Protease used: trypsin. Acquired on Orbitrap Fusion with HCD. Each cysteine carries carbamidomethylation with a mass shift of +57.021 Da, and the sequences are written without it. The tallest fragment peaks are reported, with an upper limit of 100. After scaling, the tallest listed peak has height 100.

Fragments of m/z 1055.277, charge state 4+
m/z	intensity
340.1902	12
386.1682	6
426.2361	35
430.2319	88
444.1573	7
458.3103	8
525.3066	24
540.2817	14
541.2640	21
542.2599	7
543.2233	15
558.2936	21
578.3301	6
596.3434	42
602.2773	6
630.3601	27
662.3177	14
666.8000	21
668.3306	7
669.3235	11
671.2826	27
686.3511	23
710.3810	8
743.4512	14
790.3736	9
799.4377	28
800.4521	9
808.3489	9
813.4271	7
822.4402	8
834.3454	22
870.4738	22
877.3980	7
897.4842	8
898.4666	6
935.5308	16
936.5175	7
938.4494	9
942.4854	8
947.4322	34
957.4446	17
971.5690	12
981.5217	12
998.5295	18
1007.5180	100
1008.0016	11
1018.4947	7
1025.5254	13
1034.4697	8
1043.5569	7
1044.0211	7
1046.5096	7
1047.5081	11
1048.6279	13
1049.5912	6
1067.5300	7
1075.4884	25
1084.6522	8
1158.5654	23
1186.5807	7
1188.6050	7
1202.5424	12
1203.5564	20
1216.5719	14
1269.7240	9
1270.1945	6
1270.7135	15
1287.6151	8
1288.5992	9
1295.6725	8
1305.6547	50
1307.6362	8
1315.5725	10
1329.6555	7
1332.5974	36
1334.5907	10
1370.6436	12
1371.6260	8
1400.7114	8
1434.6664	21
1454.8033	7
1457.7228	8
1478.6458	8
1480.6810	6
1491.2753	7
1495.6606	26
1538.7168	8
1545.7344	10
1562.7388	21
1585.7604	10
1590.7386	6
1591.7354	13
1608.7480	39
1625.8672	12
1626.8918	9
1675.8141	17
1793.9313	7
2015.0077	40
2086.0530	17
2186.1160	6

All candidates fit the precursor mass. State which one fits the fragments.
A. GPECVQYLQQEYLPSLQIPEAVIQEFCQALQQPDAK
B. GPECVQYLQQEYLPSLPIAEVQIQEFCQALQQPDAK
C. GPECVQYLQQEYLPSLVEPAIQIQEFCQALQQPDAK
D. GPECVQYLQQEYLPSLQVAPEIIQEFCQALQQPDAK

D, namely GPECVQYLQQEYLPSLQVAPEIIQEFCQALQQPDAK.

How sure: 0.99
Ions assigned: [(430.2319, "y4"), (558.2936, "y5 +Q"), (686.3511, "y6 +Q"), (799.4377, "y7 +L"), (870.4738, "y8 +A"), (998.5295, "y9 +Q"), (1158.5654, "y10 +C"), (1434.6664, "y12 +EF"), (1562.7388, "y13 +Q"), (1675.8141, "y14 +I"), (2015.0077, "y17 +PEI"), (1008.0016, "y17^2"), (2086.0530, "y18 +A"), (1305.6547, "y23^2"), (444.1573, "b4"), (543.2233, "b5 +V"), (671.2826, "b6 +Q"), (834.3454, "b7 +Y"), (947.4322, "b8 +L"), (1075.4884, "b9 +Q"), (1203.5564, "b10 +Q"), (1332.5974, "b11 +E"), (1495.6606, "b12 +Y"), (1608.7480, "b13 +L"), (540.2817, "y5-H2O"), (541.2640, "y5-NH3"), (668.3306, "y6-H2O"), (669.3235, "y6-NH3"), (981.5217, "y9-NH3"), (1287.6151, "y11-H2O"), (1288.5992, "y11-NH3"), (1545.7344, "y13-NH3"), (1315.5725, "b11-NH3"), (1478.6458, "b12-NH3"), (1590.7386, "b13-H2O"), (1591.7354, "b13-NH3"), (340.1902, "internal PEI"), (386.1682, "internal QQE"), (426.2361, "internal PSLQ"), (525.3066, "internal PSLQV"), (596.3434, "internal PSLQVA"), (710.3810, "internal PEIIQE")]